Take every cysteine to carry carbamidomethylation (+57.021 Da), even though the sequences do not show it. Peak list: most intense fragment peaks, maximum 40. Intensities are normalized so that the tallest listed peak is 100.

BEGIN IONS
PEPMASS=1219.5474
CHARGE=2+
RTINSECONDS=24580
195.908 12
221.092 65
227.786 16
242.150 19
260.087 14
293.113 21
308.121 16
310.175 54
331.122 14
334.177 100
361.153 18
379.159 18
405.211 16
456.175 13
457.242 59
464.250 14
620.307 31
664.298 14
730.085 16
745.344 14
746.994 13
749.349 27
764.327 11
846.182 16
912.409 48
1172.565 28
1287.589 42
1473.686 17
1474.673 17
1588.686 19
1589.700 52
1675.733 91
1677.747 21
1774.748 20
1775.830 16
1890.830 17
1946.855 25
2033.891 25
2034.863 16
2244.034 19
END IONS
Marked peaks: 310.175 [y2]; 457.242 [y3]; 620.307 [y4]; 749.349 [y5]; 912.409 [y6]; 1172.565 [y8]; 1287.589 [y9]; 1473.686 [y10]; 1588.686 [y11]; 1675.733 [y12]; 1946.855 [y15]; 2033.891 [y16]; 221.092 [b2]; 334.177 [b3]; 405.211 [b4]; 664.298 [b7]; 745.344 [b8-H2O]; 242.150 [int GIA]; 260.087 [int SGD]; 293.113 [int YE]; 331.122 [int ASGD]; 456.175 [int YEY]
Peptide: YGIASGDVSDWDFLYEYFYK
Certainty: 0.99
PTMs: none; Error: +0.5 ppm; Explained intensity: 70%; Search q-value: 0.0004; Protein: Aminopeptidase (TRIADDRAFT_35766, B3RU54); Position in protein: 750-769; Observed mass: 2437.080 Da; Order not shown by the fragments: Y1-G2, G6-D7, F13-L14, Y19-K20

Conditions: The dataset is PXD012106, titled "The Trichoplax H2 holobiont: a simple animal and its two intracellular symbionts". The sample was obtained from Trichoplax sp. H2. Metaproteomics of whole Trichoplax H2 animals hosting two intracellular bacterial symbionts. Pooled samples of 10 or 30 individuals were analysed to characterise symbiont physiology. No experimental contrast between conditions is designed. Sample conditions: material: whole animals. The peptides come from proteins digested with trypsin. Setup: Q Exactive, HCD.